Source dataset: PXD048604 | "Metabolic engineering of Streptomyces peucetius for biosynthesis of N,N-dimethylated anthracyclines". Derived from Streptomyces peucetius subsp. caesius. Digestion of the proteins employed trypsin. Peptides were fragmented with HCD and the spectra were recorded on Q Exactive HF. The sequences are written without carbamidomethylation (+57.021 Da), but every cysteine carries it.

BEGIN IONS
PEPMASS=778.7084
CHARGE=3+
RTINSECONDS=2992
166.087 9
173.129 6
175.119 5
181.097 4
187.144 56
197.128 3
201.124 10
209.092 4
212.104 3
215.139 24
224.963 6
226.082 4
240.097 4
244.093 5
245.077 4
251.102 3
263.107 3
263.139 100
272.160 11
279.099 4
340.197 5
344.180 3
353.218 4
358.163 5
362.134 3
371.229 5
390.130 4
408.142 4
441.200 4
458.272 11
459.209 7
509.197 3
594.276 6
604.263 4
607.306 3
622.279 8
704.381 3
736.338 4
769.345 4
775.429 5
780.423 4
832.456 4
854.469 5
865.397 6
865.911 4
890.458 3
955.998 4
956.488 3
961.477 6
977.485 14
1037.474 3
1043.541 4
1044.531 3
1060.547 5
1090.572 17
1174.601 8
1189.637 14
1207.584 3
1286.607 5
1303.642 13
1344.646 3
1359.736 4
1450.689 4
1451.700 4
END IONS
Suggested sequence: TLEDYFPNKVHQQEVNEPF
Reliability: secure, 99%
Mods: none
Formula: C106H152N26O34
Calculated mass: 2333.0964 Da
Bond coverage: 10 of 18
From protein: Small ribosomal subunit protein uS9 (rpsI, A0ABY6IA84)
Protein positions: 73-91
Peptide ends: one end was not made by the enzyme
Order not shown by the fragments: T1-L2, P7-V10, Q12-E14, V15-E17
Annotated peaks: y2 = 263.139, a2 = 187.144, b2 = 215.139, y1 = 166.087, b5 = 622.279, b4 = 459.209, a5 = 594.276, b14 2+ = 865.397, internal LED = 358.163, internal NE = 244.093, internal PNK = 340.197, internal DY = 279.099, internal NE-H2O = 226.082, internal ED = 245.077, internal EDY = 408.142, b6 = 769.345, b4-H2O = 441.200, y12-NH3 = 1451.700, b5-H2O = 604.263, y12-H2O = 1450.689, internal EDY-H2O = 390.130, b3 = 344.180, b10 = 1207.584, internal PN = 212.104, b11 = 1344.646, b2-H2O = 197.128, internal PNKVHQ = 704.381, internal DY-CO = 251.102